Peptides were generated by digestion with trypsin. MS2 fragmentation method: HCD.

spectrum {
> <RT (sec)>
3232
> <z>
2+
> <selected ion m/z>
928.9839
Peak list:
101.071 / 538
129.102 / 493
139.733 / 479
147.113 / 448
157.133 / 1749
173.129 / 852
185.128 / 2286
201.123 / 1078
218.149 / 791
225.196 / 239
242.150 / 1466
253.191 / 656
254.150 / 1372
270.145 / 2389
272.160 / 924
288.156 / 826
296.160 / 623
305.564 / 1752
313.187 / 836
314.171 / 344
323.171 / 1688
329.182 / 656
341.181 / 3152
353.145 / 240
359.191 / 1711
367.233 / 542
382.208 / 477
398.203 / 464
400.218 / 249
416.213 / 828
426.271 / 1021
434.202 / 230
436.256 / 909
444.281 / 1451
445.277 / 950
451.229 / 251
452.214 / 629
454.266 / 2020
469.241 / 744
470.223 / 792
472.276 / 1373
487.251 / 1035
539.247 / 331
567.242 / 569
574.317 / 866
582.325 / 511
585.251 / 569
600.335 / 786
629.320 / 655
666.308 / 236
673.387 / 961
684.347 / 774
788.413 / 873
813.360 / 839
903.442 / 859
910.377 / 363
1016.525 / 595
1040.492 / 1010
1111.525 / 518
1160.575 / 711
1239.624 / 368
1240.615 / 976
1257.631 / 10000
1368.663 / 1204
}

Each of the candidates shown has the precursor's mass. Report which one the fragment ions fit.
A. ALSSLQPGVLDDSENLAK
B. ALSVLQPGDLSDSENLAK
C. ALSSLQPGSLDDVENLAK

The peptide is ALSSLQPGSLDDVENLAK (C).

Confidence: 0.99
Peak identities:
m/z 101.071: imm Q
m/z 129.102: y1-H2O
m/z 147.113: y1
m/z 157.133: a2
m/z 185.128: b2
m/z 201.123: y2-NH3
m/z 218.149: y2
m/z 242.150: internal-LQ
m/z 254.150: b3-H2O
m/z 270.145: internal-LSS-H2O
m/z 272.160: b3
m/z 288.156: internal-LSS
m/z 329.182: internal-SLQ
m/z 341.181: b4-H2O
m/z 359.191: b4
m/z 416.213: internal-SSLQ
m/z 444.281: a5
m/z 445.277: y4
m/z 454.266: b5-H2O
m/z 470.223: internal-PGSLD
m/z 472.276: b5
m/z 574.317: y5
m/z 582.325: b6-H2O
m/z 585.251: internal-PGSLDD
m/z 600.335: b6
m/z 629.320: y12^2+
m/z 673.387: y6
m/z 684.347: y13-H2O^2+
m/z 788.413: y7
m/z 903.442: y8
m/z 1016.525: y9
m/z 1160.575: y11
m/z 1239.624: y12-H2O
m/z 1257.631: y12
m/z 1368.663: y13-NH3